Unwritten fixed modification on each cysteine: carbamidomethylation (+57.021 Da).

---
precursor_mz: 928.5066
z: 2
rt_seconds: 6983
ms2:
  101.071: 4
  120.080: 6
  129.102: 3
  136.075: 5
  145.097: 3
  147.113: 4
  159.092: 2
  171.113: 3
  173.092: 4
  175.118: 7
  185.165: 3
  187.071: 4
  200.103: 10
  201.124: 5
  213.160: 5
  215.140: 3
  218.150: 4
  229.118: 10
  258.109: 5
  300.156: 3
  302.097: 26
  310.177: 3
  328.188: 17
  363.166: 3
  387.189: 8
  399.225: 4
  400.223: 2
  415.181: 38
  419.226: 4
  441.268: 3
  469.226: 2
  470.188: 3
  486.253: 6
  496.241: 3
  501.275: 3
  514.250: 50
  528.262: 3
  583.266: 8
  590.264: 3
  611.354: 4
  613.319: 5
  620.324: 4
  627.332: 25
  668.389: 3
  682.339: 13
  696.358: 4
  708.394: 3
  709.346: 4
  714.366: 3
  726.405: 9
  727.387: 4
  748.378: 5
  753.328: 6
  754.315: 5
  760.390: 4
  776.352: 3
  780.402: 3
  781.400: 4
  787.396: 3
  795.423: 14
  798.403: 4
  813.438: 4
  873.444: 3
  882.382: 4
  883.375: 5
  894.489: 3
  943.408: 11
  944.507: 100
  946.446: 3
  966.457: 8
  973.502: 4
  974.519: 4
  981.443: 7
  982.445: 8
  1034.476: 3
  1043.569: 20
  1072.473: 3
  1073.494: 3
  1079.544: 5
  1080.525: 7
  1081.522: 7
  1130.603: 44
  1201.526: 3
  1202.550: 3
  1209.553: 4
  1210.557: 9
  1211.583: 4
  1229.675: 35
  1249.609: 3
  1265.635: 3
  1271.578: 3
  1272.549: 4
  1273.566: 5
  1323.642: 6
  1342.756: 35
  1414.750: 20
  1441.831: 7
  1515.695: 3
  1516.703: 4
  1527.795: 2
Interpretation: DADLVIVSVPVGASESVAK
How sure: 99%
Mods: none
Calculated mass: 1854.9939 Da
Precursor mass error: +2.6 ppm
Bond coverage: 12 of 18
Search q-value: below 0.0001
Order taken from the database: D1-A2, P10-V11, G12-A13, S14-V17
Peak assignments: y1-H2O at 129.102 | y1 at 147.113 | VA internal at 171.113 | LV-CO internal at 185.165 | b2 at 187.071 | y2-NH3 at 201.124 | LV internal at 213.160 | y2 at 218.150 | DL internal at 229.118 | ADL internal at 300.156 | b3 at 302.097 | DLV internal at 328.188 | a4 at 387.189 | ADLV internal at 399.225 | b4 at 415.181 | DLVI internal at 441.268 | a5 at 486.253 | b5-H2O at 496.241 | b5 at 514.250 | y6 at 620.324 | b6 at 627.332 | b7-H2O at 708.394 | b7 at 726.405 | y8 at 748.378 | b8-H2O at 795.423 | b8 at 813.438 | b9-H2O at 894.489 | y10 at 944.507 | y11 at 1043.569 | y12 at 1130.603 | y13 at 1229.675 | y14 at 1342.756 | y15 at 1441.831

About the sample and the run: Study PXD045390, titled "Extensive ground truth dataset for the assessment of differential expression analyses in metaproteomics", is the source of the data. Enzyme used for proteolysis: trypsin. The measurements used Orbitrap Exploris 480 as the mass spectrometer and HCD for fragmentation.